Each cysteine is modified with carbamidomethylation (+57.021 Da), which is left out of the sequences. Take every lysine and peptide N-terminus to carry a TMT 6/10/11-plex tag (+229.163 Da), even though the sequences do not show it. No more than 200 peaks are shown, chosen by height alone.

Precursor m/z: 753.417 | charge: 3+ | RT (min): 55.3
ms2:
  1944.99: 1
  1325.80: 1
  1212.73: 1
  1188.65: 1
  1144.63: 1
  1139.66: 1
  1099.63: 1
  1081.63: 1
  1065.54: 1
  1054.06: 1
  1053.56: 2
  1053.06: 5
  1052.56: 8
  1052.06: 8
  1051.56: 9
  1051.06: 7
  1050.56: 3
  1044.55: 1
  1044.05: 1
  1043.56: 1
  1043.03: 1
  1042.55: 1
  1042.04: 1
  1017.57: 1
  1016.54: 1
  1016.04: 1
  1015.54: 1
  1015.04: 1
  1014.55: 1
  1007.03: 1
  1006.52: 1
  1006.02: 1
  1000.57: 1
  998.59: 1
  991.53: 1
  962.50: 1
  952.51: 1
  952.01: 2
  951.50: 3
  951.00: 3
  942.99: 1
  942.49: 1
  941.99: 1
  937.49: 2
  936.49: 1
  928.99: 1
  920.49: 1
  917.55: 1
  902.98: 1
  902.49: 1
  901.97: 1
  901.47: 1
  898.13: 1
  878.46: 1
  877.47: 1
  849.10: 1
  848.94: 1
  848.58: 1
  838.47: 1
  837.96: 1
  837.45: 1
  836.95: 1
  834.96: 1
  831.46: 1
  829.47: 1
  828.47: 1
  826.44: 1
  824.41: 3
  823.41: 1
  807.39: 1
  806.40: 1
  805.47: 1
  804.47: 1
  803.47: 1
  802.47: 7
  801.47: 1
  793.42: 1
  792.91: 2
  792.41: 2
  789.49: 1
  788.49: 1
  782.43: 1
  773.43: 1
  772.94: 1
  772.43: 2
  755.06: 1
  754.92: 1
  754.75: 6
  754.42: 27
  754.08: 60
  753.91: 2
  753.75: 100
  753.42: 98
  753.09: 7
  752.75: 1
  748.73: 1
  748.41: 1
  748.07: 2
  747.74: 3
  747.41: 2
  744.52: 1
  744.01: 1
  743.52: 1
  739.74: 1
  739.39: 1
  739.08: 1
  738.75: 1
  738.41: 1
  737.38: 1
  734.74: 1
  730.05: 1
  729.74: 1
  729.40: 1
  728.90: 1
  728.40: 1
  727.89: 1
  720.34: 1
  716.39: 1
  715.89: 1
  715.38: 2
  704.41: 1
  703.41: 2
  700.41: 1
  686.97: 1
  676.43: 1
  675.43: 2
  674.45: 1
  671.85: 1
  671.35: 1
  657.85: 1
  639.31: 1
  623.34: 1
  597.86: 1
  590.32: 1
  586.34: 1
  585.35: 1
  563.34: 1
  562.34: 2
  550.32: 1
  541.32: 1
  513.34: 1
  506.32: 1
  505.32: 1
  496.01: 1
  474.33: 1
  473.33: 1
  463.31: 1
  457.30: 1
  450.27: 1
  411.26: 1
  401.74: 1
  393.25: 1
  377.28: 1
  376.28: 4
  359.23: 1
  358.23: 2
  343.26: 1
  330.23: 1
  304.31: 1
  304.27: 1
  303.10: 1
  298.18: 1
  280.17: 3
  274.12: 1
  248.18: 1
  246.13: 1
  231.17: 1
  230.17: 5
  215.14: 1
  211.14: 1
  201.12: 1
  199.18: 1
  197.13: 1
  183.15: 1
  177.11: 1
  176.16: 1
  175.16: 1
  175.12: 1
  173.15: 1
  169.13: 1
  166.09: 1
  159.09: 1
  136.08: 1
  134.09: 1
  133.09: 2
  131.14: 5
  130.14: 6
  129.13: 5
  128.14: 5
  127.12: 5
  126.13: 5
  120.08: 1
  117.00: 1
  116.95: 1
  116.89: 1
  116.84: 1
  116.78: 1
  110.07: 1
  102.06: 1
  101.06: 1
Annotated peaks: no assignments
Peptide call: no confident match
Precursor neutral mass: 2257.229 Da

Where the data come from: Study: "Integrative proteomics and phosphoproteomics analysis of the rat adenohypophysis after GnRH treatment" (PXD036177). The biological source of the sample is Rattus norvegicus. The protein sample was treated with trypsin for digestion. Recorded with HCD fragmentation (instrument: Q Exactive HF).